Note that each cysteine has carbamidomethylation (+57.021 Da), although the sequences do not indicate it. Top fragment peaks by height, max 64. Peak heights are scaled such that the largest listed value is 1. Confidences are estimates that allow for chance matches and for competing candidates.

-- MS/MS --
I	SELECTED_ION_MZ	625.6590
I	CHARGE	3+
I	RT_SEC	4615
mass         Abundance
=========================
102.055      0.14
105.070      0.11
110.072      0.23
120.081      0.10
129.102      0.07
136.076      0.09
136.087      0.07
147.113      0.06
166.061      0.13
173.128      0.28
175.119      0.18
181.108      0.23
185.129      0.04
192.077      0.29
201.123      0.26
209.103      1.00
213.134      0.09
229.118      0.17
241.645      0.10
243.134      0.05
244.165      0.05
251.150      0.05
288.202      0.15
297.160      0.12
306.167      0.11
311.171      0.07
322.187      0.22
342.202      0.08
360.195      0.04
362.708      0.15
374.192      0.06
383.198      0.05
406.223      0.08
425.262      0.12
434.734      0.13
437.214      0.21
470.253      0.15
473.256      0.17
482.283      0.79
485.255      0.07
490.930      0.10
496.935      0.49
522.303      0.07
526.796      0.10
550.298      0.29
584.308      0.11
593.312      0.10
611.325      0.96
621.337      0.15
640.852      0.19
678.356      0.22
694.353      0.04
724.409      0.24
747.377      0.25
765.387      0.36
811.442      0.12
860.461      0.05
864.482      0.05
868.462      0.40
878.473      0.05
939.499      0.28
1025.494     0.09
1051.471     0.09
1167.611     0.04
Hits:
1. Q[Deamidated]EKAHLDIAGSLEGHLR (prob. 95%)
Modified residues: deamidation on Q1
Chemical formula: C80H131N25O27
Theoretical neutral mass: 1873.9646 Da
Precursor mass error: -5.0 ppm
Intensity explained: 72%
Organism: Homo sapiens
Peak assignments: 102.055 = a1 | 110.072 = imm H | 173.128 = int(SL-CO) | 175.119 = y1 | 181.108 = int(AH-CO) | 185.129 = int(IA) | 201.123 = int(SL) | 209.103 = int(AH) | 213.134 = y3 2+ | 229.118 = int(LD) | 241.645 = y4 2+ | 243.134 = int(LE) | 251.150 = int(HL) | 288.202 = y2 | 297.160 = y5-H2O 2+ | 306.167 = y5 2+ | 322.187 = int(AHL) | 342.202 = int(LDI) | 362.708 = y6 2+ | 406.223 = y7 2+ | 425.262 = y3 | 434.734 = y8 2+ | 437.214 = int(AHLD) | 470.253 = y9 2+ | 482.283 = y4 | 496.935 = y14 3+ | 526.796 = y10 2+ | 584.308 = y11 2+ | 593.312 = y5-H2O | 611.325 = y5 | 640.852 = y12 2+ | 724.409 = y6 | 811.442 = y7 | 868.462 = y8 | 939.499 = y9 | 1167.611 = y11

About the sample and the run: The sample was sourced from Homo sapiens. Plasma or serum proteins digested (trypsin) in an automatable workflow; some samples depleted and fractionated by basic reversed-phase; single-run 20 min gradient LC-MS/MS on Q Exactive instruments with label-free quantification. The sample: extract: depleted plasma, basic reversed-phase peptide fraction; fraction: 8. MS/MS fragmentation: HCD.